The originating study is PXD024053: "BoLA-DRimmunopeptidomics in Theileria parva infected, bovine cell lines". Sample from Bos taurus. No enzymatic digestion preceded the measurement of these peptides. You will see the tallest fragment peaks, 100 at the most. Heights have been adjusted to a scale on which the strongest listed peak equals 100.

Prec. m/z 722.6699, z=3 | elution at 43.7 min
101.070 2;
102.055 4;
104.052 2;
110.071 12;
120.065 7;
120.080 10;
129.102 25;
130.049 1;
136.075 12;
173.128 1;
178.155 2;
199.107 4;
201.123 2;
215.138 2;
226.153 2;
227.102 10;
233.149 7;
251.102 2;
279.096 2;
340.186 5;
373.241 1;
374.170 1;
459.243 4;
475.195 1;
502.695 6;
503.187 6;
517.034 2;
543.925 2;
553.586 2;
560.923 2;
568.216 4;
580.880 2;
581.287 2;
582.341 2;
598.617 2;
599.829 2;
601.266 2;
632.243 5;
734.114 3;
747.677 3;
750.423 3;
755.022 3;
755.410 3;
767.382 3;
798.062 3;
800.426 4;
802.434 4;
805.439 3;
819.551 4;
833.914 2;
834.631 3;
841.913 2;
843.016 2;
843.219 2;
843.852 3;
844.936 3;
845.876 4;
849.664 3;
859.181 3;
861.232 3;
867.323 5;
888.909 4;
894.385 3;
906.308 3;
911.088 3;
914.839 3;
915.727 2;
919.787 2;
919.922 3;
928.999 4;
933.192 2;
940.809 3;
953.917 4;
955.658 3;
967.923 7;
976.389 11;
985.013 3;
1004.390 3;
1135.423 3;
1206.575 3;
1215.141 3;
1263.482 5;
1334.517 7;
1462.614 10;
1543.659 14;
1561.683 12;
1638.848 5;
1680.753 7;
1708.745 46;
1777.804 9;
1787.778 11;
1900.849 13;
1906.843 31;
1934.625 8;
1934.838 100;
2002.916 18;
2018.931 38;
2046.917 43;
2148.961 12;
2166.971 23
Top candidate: YDSHYNSHMQAKVFPEIT-(amid) (highly likely, 90%)
Theoretical neutral mass: 2165.0000 Da; Intensity explained: 53%; Backbone bonds with an ion: 12 of 17; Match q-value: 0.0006; Protein: Lysosome-associated membrane glycoprotein 3 (LAMP3, A7MBJ8); Protein positions: 21-38; Protein's organism: Bos taurus; Measured neutral mass: 2164.988 Da; Stretches of unproven order: S3-H4, Y5-S7, P15-E16, I17-T18
Fragment assignments: 2002.92: y17, 279.10: b2 +YD, 503.19: b4 +SH, 867.32: b7 +YNS, 1004.39: b8 +H, 502.70: b8^2, 1135.42: b9 +M, 568.22: b9^2, 1263.48: b10 +Q, 632.24: b10^2, 1334.52: b11 +A, 1462.61: b12 +K, 1561.68: b13 +V, 1708.75: b14 +F, 1934.84: b16 +PE, 967.92: b16^2, 101.07: y1-18, 1543.66: b13-18, 845.88: b14-18^2, 1787.78: b15-18, 251.10: a2, 475.20: a4, 976.39: a8, 1680.75: a14, 1906.84: a16, 199.11: internal PE-28, 227.10: internal PE, 340.19: internal PEI, 374.17: internal FPE, 102.06: E immonium, 104.05: M immonium, 110.07: H immonium, 120.08: F immonium, 136.08: Y immonium